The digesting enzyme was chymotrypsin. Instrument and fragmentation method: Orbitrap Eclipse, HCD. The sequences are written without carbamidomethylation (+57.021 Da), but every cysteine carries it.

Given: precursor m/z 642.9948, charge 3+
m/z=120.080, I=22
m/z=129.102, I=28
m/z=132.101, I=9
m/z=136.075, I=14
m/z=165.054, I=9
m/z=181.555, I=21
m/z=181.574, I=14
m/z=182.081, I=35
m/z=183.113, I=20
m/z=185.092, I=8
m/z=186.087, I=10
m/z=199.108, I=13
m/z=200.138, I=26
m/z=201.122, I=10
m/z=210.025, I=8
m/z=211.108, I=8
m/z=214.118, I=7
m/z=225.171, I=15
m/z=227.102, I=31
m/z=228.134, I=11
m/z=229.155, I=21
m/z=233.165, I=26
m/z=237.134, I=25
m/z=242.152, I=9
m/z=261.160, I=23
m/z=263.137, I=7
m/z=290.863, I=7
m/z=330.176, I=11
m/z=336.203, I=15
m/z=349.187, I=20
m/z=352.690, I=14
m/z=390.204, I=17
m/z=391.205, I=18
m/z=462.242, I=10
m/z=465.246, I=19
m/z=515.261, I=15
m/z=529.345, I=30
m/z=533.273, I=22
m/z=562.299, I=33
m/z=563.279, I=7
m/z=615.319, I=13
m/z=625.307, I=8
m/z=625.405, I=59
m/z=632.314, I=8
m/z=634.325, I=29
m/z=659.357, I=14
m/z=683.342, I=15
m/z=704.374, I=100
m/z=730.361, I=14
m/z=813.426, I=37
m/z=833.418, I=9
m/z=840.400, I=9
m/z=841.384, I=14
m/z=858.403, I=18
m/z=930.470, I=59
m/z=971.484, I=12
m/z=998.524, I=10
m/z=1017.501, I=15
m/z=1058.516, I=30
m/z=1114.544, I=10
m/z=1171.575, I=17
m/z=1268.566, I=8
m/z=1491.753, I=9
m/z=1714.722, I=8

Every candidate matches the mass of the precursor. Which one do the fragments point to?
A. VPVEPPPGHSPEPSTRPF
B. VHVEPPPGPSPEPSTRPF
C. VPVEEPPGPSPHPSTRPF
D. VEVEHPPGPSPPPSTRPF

Answer: B (VHVEPPPGPSPEPSTRPF).

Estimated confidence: confident, 99%
Peak labels:
y(6)	704.374
y(8)	930.470
b(8)	813.426
b(5)	562.299
b(2)	237.134
imm. F	120.080
PPPGPS internal	533.273
PPPG internal	349.187
b(4)	465.246
y(11)	1171.575
b(3)	336.203
y(13)++	683.342
y(9)	1017.501
y(6)++	352.690
b(6)	659.357
b(6)++	330.176
y(10)	1114.544
y(7)	833.418
y(2)	263.137